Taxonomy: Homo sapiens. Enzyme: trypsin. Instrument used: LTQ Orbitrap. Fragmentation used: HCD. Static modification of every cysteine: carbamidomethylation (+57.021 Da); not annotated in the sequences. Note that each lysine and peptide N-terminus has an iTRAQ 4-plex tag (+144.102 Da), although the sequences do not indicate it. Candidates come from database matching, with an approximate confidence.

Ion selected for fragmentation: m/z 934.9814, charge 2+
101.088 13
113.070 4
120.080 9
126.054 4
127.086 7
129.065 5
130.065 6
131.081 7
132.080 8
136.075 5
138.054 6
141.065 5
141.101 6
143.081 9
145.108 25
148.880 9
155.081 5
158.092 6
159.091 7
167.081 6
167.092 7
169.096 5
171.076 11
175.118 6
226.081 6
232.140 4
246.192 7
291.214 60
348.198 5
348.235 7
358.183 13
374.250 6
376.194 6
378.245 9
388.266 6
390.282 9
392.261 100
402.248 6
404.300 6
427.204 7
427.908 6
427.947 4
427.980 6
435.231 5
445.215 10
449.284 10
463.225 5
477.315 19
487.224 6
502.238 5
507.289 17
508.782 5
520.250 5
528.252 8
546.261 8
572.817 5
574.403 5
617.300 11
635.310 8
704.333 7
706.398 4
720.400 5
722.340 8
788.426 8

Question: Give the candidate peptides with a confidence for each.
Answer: SGSSTASWIQNVDTK
Probability correct: 99%

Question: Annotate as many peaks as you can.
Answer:
y2 392.261
y1 291.214
whole tag 145.108
y3 507.289
b3-H2O 358.183
b6-H2O 617.300
b4-H2O 445.215
b7 722.340
b6 635.310
b5-H2O 546.261
b7-H2O 704.333
immonium W 159.091
y2-H2O 374.250
b3 376.194
a3 348.198
a4 435.231
y5 720.400
b4 463.225
b1 232.140

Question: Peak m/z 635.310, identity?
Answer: mz=635.310; ion=b6; description=the first 6 residues (SGSSTA), charge 1+

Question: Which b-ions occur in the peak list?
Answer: b1, b3, b4, b6 and b7.

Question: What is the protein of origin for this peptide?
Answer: Apolipoprotein B-100 (APOB, P04114), residues 2241 to 2255.

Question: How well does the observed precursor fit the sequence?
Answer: Referenced to the computed m/z of 934.9832, the error is -2.0 ppm.